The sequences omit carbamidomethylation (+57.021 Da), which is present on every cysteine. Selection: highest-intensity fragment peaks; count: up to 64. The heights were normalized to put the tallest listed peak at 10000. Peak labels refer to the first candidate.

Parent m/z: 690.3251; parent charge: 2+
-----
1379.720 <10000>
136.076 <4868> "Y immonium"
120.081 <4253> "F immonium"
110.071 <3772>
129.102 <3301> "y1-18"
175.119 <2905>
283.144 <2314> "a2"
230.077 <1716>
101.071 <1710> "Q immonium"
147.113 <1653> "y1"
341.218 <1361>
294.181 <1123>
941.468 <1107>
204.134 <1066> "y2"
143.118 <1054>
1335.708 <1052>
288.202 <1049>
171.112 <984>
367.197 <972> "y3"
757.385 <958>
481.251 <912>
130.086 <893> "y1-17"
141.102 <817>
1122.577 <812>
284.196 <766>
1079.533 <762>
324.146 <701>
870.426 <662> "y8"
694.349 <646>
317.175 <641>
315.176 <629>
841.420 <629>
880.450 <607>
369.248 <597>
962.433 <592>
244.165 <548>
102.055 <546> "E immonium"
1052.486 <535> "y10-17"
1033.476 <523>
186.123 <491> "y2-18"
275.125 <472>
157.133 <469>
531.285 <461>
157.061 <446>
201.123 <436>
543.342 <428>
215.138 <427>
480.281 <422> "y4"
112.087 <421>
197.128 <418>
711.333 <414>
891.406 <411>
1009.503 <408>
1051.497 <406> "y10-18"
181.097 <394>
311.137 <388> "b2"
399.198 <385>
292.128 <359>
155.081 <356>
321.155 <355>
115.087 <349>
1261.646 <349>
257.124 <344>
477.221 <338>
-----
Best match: FYQASSSELYGK (prob. 0.99)
Elemental formula: C63H90N14O21 | Calculated monoisotopic mass: 1378.6405 Da | Precursor error: -3.5 ppm | Share of listed intensity explained: 35% | Bonds covered: 6 of 11 | Species: Schistosoma mansoni | Residues whose order the peaks leave open: F1-Y2, Q3-A4, S5-E8

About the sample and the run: The sample is from Schistosoma mansoni. Sample conditions: material: male head; time: adult, 45 days after mouse infection; sex: male. Digestion: trypsin.